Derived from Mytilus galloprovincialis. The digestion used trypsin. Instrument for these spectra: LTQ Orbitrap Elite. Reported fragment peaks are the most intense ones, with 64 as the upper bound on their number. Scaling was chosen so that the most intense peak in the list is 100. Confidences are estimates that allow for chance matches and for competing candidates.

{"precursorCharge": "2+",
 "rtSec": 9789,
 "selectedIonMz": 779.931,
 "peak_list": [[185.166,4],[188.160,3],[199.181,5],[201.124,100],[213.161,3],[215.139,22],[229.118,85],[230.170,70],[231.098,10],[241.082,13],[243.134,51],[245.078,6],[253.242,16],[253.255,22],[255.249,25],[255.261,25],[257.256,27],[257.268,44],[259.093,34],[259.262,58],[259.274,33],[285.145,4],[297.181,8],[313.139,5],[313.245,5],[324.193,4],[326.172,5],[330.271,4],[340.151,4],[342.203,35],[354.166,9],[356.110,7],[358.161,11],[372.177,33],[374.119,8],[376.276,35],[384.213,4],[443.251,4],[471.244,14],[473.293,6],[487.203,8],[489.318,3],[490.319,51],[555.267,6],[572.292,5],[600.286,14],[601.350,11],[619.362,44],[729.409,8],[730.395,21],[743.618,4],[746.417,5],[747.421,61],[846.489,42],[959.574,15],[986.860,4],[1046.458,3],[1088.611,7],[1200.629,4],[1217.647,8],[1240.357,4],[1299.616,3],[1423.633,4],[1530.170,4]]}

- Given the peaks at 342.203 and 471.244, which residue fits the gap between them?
  Subtraction gives 129.041, which matches the residue mass of glutamate (E) (129.043).

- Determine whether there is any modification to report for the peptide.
  Yes, it carries a TMT 6/10/11-plex tag on K11.

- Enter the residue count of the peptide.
  Peptide length = 11 residues.

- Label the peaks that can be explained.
  201.12  a2
229.12  b2
230.17  whole tag
747.42  y4
490.32  y2
243.13  int IE
619.36  y3
846.49  y5
376.28  y1
342.20  b3
259.09  int EE
372.18  int IEE
215.14  int IE-28
730.40  y4-17
959.57  y6
471.24  b4
600.29  b5
241.08  int EE-18
601.35  y3-18
231.10  int EE-28
354.17  int IEE-18
729.41  y4-18
1088.61  y7
473.29  y2-17
572.29  a5
1200.63  y8-17
185.17  int LV-28
324.19  b3-18
443.25  a4
213.16  int LV

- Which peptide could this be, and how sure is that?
  DLIEELVQENK[+229.1629]
Reliability: 0.99
Also possible: none

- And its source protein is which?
  Vitellogenin (MGAL_10B083961, A0A8B6F3S5), residues 1345 to 1355.